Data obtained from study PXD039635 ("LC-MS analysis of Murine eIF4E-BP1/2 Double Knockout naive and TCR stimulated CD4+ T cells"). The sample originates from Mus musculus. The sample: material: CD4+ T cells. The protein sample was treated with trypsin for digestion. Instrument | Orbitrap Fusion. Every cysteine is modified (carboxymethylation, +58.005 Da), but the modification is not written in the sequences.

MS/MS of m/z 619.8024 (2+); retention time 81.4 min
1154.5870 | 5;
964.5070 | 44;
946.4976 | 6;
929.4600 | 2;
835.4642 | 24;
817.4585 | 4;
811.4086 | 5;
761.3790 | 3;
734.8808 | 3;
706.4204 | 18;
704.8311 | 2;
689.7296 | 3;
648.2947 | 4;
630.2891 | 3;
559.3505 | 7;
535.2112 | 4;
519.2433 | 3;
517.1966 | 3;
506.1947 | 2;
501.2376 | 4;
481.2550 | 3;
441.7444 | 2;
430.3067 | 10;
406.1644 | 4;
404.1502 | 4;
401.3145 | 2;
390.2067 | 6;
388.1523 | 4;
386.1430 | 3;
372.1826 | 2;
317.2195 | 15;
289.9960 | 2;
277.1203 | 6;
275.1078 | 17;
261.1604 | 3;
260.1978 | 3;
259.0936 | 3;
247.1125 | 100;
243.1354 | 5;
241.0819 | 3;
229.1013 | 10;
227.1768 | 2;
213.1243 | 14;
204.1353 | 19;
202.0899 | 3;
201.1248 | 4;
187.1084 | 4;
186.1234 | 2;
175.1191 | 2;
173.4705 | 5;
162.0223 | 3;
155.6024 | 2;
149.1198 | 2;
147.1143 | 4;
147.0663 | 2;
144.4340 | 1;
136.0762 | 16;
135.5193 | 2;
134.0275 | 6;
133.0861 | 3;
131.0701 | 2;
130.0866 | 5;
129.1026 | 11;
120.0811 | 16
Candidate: CLEEFELLGK
Estimated probability: 0.99
Mods: only the fixed ones; Chemical formula: C55H87N11O19S; Theoretical neutral mass: 1237.5900 Da; Precursor mass error: +0.2 ppm; Share of listed intensity explained: 74%; Taxon: Mus musculus; Measured neutral mass: 1237.590 Da; Order not fixed by the main ion series: C1-L2
Labelled peaks: 120.08 is Imm-F, 129.10 is y1-H2O, 130.09 is y1-NH3, 134.03 is a1, 147.11 is y1, 186.12 is y2-H2O, 187.11 is y2-NH3, 204.14 is y2, 227.18 is int LL, 241.08 is int EE-H2O, 243.14 is int LE, 247.11 is a2, 259.09 is int EE, 275.11 is b2, 277.12 is int EF, 317.22 is y3, 372.18 is int LEE, 386.14 is b3-H2O, 388.15 is int EEF-H2O, 390.21 is int FEL, 404.15 is b3, 406.16 is int EEF, 430.31 is y4, 535.21 is int EEFE, 559.35 is y5, 706.42 is y6, 817.46 is y7-H2O, 835.46 is y7, 946.50 is y8-H2O, 964.51 is y8